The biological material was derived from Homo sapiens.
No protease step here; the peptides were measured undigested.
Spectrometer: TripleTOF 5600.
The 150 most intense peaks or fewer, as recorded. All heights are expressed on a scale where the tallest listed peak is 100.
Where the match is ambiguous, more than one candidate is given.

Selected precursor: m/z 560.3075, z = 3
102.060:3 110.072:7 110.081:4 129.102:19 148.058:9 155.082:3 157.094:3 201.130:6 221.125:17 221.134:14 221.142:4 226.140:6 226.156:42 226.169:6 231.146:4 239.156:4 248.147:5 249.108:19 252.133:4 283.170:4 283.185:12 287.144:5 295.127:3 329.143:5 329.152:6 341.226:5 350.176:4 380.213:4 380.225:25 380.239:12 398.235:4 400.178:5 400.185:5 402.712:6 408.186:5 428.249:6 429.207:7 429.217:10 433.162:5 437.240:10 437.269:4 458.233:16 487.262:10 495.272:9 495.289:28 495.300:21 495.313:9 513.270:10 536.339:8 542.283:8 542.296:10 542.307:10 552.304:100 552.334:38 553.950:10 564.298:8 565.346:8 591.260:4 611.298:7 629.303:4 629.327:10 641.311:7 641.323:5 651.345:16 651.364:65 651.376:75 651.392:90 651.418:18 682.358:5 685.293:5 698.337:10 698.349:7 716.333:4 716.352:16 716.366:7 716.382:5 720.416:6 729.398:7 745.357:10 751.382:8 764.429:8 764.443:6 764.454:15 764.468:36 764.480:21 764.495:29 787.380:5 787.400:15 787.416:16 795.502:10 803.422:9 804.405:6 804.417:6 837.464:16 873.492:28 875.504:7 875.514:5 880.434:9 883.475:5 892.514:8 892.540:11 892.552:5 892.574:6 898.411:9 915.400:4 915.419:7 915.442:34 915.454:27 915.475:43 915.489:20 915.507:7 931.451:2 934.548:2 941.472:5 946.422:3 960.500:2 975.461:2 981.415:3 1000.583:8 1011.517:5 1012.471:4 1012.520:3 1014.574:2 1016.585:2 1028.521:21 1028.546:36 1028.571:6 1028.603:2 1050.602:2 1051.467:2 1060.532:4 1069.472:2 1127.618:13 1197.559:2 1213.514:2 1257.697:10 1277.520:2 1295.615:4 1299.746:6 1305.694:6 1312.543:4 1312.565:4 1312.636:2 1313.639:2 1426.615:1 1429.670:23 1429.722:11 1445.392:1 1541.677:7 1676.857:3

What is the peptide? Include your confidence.
ADKNISSAQIVGPGPKP (confidence 90%)

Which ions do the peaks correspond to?
mz,ion
226.156,y2-H2O
248.147,y5(2+)
252.133,int PGP
341.226,y3
350.176,b7-NH3(2+)
380.225,y4-H2O
398.235,y4
429.207,b4
458.233,b9(2+)
495.289,y5
542.296,b5
552.304,y6
564.298,b11(2+)
611.298,b6-H2O
629.327,b6
641.323,b13(2+)
651.376,y7
698.349,b7-H2O
716.352,b7
764.468,y8
787.400,b8
875.504,y9-NH3
892.514,y9
898.411,b9-NH3
915.454,b9
1011.517,b10-NH3
1012.520,b10-NH3 M+1
1028.546,b10
1050.602,y11
1127.618,b11

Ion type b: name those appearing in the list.
b4, b5, b6, b7, b8, b9, b10, b11 and b13.

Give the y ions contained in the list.
y3, y4, y5, y6, y7, y8, y9 and y11.

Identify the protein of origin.
IST1 homolog (IST1, P53990), residues 288 to 304.